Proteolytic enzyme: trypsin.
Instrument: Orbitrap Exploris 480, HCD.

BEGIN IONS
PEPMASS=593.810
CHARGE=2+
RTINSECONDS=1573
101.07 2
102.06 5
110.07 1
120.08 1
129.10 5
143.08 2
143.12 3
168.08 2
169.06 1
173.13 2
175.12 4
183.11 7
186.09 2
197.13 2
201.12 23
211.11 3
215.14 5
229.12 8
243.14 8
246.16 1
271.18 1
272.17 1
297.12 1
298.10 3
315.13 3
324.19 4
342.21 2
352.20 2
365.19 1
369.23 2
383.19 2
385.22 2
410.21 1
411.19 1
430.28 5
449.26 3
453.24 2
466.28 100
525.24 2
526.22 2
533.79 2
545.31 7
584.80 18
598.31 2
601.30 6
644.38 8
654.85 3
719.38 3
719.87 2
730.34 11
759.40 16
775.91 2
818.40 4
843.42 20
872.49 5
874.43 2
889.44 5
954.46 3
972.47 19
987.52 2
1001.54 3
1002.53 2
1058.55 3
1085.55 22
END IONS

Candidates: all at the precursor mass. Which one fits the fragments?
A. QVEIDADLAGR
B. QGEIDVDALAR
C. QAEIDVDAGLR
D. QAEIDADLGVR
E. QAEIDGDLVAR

B, namely QGEIDVDALAR. The b and y ion matches total 2 for A, 11 for B, 3 for C, 3 for D and 4 for E.

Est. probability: 99%
What each peak is: 101.07 a1, 102.06 immonium E, 168.08 b2-H2O, 169.06 b2-NH3, 175.12 y1, 186.09 b2, 246.16 y2, 297.12 b3-H2O, 298.10 b3-NH3, 315.13 b3, 410.21 b4-H2O, 411.19 b4-NH3, 430.28 y4, 525.24 b5-H2O, 526.22 b5-NH3, 545.31 y5, 584.80 parent-H2O²⁺, 644.38 y6, 759.40 y7, 872.49 y8, 1001.54 y9, 1058.55 y10